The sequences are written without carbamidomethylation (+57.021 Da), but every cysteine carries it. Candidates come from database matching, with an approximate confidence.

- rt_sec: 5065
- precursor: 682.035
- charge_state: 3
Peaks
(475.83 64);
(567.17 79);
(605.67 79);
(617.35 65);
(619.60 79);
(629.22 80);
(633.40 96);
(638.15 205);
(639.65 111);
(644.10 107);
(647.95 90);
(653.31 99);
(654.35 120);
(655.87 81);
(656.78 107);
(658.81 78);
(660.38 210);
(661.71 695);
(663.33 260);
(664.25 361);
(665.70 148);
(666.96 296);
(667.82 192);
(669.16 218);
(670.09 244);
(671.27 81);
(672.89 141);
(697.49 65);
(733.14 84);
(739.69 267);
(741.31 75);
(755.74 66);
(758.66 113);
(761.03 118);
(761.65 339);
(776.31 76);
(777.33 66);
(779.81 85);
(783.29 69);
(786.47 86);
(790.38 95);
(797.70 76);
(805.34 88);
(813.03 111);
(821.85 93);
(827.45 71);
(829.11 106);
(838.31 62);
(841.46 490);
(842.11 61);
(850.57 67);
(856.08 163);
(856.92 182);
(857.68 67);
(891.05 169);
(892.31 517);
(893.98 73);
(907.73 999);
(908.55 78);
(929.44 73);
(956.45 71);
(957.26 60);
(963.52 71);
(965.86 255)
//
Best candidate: [Carbamyl]-AFTGFIVEADTPGIHIGKK
Confidence: 0.65
Lower-ranked matches: none in contention
Measured neutral mass: 2043.083 Da
Annotated peaks:
- 475.83: y9 2+
- 567.17: b5
- 633.40: y12 2+ or b18 3+
- 739.69: y14 2+
- 813.03: y15 2+
- 841.46: y16 2+
- 856.92: b16 2+
- 892.31: y17 2+
- 965.86: y18 2+

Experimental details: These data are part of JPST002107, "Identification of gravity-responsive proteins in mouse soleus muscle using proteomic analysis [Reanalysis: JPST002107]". Source species: Mus musculus. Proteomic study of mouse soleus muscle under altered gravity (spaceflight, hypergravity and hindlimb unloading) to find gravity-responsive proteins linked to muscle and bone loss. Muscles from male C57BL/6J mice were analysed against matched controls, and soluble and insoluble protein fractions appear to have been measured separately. The protease here was trypsin. Spectra from LTQ Orbitrap Elite, fragmentation method CID. Low-resolution MS/MS; allow 0.5 m/z on fragment masses.